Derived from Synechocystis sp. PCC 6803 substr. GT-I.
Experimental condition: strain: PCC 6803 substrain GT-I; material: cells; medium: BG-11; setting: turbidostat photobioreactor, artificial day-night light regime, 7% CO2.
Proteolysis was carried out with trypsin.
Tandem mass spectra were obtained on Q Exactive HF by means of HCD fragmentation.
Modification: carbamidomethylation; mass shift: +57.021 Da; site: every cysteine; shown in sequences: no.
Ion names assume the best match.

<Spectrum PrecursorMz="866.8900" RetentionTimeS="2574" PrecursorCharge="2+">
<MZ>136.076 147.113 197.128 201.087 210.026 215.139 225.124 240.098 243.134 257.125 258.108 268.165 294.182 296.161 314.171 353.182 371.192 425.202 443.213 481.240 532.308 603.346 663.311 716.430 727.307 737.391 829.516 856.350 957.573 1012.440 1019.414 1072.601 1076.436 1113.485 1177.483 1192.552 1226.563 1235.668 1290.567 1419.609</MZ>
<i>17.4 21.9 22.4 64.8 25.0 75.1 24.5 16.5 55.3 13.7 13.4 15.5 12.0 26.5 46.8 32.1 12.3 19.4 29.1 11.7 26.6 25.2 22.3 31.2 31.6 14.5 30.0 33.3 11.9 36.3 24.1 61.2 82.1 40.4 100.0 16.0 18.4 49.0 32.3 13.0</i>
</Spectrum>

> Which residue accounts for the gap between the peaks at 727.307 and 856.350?
Observed 129.043, residue mass 129.043, matched to glutamate (E).

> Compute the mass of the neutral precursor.
Applying (m/z − 1.00728) × 2 yields 1731.765 Da.

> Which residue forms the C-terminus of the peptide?
Lysine, symbol K.

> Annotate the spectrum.
147.113 [y(1) +K], 294.182 [y(2) +F], 727.307 [y(6)], 856.350 [y(7) +E], 1019.414 [y(8) +Y], 1076.436 [y(9) +G], 1177.483 [y(10) +T], 1290.567 [y(11) +L], 1419.609 [y(12) +E], 243.134 [b(2) +EL], 314.171 [b(3) +A], 443.213 [b(4) +E], 663.311 [y(6)-64], 1012.440 [y(9)-64], 1113.485 [y(10)-64], 1226.563 [y(11)-64], 225.124 [b(2)-18], 296.161 [b(3)-18], 425.202 [b(4)-18], 215.139 [a(2)], 201.087 [AE internal], 136.076 [imm. Y]

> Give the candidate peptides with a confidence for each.
ELAELTGYEGNM[Oxidation]DFK (99%)
Probably mixed in: EIQQYNQILASQGLK, 2+, precursor 866.97. Ions: 371.192 [b(3)], 532.308 [y(5)], 603.346 [y(6)], 716.430 [y(7)], 829.516 [y(8)], 957.573 [y(9)]